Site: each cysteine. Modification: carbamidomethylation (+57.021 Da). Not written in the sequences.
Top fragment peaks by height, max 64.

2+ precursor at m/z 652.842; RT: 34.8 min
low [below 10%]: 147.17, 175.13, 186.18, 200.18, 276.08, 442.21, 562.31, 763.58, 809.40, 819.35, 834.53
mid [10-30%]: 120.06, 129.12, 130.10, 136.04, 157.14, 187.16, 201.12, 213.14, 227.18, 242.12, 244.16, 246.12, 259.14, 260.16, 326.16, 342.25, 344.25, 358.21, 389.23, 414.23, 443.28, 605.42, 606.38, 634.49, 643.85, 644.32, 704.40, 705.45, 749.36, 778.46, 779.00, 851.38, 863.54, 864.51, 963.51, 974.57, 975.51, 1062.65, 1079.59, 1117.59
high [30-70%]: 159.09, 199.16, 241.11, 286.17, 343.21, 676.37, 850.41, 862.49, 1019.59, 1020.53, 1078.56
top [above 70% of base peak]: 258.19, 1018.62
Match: LLDITDFENPK
Posterior probability: 99%
Not ruled out: none found
Chemical formula: C59H93N13O20
Matched intensity: 26%
Bond coverage: 7 of 10
From protein: Carbamoyl phosphate synthase arginine-specific large chain (Nmar_1085, A9A4K3)
Neutral mass: 1303.669 Da
Identified fragments:
120.06	immonium F
129.12	y1-18
147.17	y1
199.16	a2
227.18	b2
244.16	y2
342.25	b3
358.21	y3
643.85	prec-18^2
749.36	y6
850.41	y7
851.38	y7 isotope
963.51	y8
1078.56	y9
1079.59	y9 isotope

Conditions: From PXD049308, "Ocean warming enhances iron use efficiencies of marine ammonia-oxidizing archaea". Biological source: Nitrosopumilus maritimus SCM1. The sample: strain: SCM1; material: whole cells; medium: trace metal clean medium with 1 mM ammonia. Peptides were produced with trypsin as the protease. Recorded on Orbitrap Fusion. Fragment m/z values are accurate only to about 0.5.